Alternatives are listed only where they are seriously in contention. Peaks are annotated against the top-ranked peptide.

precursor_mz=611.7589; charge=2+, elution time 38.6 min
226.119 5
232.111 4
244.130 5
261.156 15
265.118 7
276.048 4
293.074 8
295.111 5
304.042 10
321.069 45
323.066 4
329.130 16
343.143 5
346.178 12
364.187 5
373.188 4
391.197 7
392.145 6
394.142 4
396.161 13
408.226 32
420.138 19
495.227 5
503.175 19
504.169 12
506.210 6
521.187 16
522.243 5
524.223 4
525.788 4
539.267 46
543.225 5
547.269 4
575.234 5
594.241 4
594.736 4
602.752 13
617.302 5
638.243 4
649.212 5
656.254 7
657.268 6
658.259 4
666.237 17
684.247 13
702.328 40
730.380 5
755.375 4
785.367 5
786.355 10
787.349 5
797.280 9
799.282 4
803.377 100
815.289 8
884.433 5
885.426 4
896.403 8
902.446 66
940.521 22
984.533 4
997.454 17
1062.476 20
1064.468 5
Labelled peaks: 261.156 -> y2 | 408.226 -> y3 | 539.267 -> y4 | 702.328 -> y5 | 803.377 -> y6 | 902.446 -> y7 | 1062.476 -> y8 | 321.069 -> b2 | 420.138 -> b3 | 521.187 -> b4 | 684.247 -> b5 | 815.289 -> b6 | 244.130 -> y2-NH3 | 391.197 -> y3-NH3 | 522.243 -> y4-NH3 | 785.367 -> y6-H2O | 786.355 -> y6-NH3 | 884.433 -> y7-H2O | 885.426 -> y7-NH3 | 503.175 -> b4-H2O | 666.237 -> b5-H2O | 797.280 -> b6-H2O | 293.074 -> a2 | 392.145 -> a3 | 656.254 -> a5 | 602.752 -> precursor-H2O++ | 265.118 -> TY internal | 295.111 -> YM internal | 346.178 -> VTY-H2O internal | 364.187 -> VTY internal | 396.161 -> TYM internal | 495.227 -> VTYM internal | 543.225 -> TYMF internal
Peptide call: C[+57.0215]C[+57.0215]VTYMFNK
Probability: 99%
Chemical formula: C52H79N13O15S3
Bonds covered: 7 of 8
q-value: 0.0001
Precursor neutral mass: 1221.503 Da
Residues whose order the peaks leave open: N8-K9

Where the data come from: The analysed material came from Adineta vaga. Enzyme used for proteolysis: trypsin. Acquisition was done on timsTOF Pro.